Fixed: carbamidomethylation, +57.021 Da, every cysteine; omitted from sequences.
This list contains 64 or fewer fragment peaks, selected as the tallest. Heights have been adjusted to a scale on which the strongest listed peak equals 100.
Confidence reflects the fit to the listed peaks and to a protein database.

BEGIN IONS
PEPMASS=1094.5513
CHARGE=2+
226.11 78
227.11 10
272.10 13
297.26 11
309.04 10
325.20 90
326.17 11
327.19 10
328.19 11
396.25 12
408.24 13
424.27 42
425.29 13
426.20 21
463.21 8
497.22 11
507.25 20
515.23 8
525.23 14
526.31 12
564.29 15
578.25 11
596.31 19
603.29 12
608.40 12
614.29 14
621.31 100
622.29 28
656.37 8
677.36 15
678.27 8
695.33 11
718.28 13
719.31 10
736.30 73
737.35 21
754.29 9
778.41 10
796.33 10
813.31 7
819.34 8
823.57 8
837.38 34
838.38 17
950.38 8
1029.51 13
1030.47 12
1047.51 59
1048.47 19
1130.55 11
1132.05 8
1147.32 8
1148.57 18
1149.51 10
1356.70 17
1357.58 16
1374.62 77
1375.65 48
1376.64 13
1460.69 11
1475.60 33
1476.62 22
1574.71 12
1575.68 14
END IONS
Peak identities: 463.21 -> y4; 564.29 -> y5; 621.31 -> y6; 736.30 -> y7; 837.38 -> y8; 950.38 -> y9; 1047.51 -> y10; 1148.57 -> y11; 1374.62 -> y13; 1475.60 -> y14; 1574.71 -> y15; 515.23 -> b5; 614.29 -> b6; 603.29 -> y6-H2O; 718.28 -> y7-H2O; 819.34 -> y8-H2O; 1029.51 -> y10-H2O; 1130.55 -> y11-H2O; 272.10 -> b3-H2O; 497.22 -> b5-H2O; 596.31 -> b6-H2O; 695.33 -> b7-H2O; 796.33 -> b8-H2O; 622.29 -> y6 isotope; 737.35 -> y7 isotope; 838.38 -> y8 isotope; 1048.47 -> y10 isotope; 1149.51 -> y11 isotope; 1375.65 -> y13 isotope; 1476.62 -> y14 isotope; 1575.68 -> y15 isotope
Candidate: STTPQVVTPETPITN[Deamidated]GTTSQK
Match confidence: 0.99
Monoisotopic mass: 2187.0907 Da; Mass error: -1.2 ppm; Intensity explained: 57%; Protein match: Uncharacterized protein (Tery_3548, Q10YP0); Position in protein: 103-123; Precursor neutral mass: 2187.088 Da; Residues whose order the peaks leave open: S1-Q5, P9-E10, T18-K21

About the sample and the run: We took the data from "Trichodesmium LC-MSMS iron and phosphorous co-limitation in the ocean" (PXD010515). The sample was prepared from Trichodesmium erythraeum IMS101. The sample: strain: IMS101. The digesting enzyme was trypsin. The instrument used was Orbitrap Fusion. The fragment scans are low resolution (about ±0.5 m/z).